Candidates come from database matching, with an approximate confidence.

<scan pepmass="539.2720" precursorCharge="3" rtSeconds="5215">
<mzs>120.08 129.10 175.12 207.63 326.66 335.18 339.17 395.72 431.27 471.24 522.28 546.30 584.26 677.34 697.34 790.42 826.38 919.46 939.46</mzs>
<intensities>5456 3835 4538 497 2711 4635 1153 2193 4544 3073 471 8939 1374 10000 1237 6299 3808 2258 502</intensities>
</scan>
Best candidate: FGHNQLELMDQKR
Probability: 0.99
Modified residues: none | Chemical formula: C69H110N22O21S | Calculated mass: 1614.7937 Da | Share of listed intensity explained: 83% | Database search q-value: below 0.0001 | Taxon: Pseudomonas putida | Precursor neutral mass: 1614.794 Da
Peak labels: 120.08 (imm. F), 175.12 (y1), 207.63 (y3-NH3++), 339.17 (y5++), 395.72 (y6++), 431.27 (y3), 471.24 (y11+++), 546.30 (y4), 584.26 (b5), 677.34 (y5), 697.34 (b6), 790.42 (y6), 826.38 (b7), 919.46 (y7), 939.46 (b8)

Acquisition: The sample analysed here came from Pseudomonas putida KT2440. Sample conditions: strain: PaW85 (KT2440 isogenic); material: whole cells; genotype: rluA deletion; medium: M9 glucose + casamino acids; time: mid-log phase. Digested with trypsin. Mass spectrometer: LTQ Orbitrap XL.